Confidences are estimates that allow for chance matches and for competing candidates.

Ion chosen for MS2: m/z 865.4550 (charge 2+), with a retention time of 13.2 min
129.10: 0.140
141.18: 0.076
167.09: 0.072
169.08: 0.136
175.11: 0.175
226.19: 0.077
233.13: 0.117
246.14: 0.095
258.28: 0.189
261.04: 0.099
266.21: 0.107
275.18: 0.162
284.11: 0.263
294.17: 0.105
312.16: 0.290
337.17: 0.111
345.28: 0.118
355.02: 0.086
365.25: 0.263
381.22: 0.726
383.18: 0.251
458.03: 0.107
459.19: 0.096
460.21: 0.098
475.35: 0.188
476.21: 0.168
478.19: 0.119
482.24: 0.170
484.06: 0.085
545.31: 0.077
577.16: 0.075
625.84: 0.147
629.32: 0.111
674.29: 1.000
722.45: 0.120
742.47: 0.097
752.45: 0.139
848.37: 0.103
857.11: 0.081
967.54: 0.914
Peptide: [Gln->pyro-Glu]-QLSAPPADPQLFHVAR (prob. 99%)
PTMs: cyclisation to pyroglutamate on the N-terminus
Chemical formula: C79H120N22O22
Precursor error: +0.4 ppm
Matched intensity: 53%
Bond coverage: 10 of 15
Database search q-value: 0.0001
Measured neutral mass: 1728.895 Da
Matched peaks:
175.11 → y1
246.14 → y2
284.11 → a3
294.17 → b3-H2O
312.16 → b3
345.28 → y3
365.25 → b4-H2O
383.18 → b4
482.24 → y4
625.84 → y11 2+
629.32 → y5
674.29 → y12 2+
742.47 → y6
967.54 → y8

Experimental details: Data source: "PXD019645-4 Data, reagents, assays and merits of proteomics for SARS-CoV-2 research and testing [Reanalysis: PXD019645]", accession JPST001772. The protease used was trypsin. The mass spectrometer was Orbitrap Fusion Lumos. Fragments were measured at unit resolution, so match them within 0.5 m/z.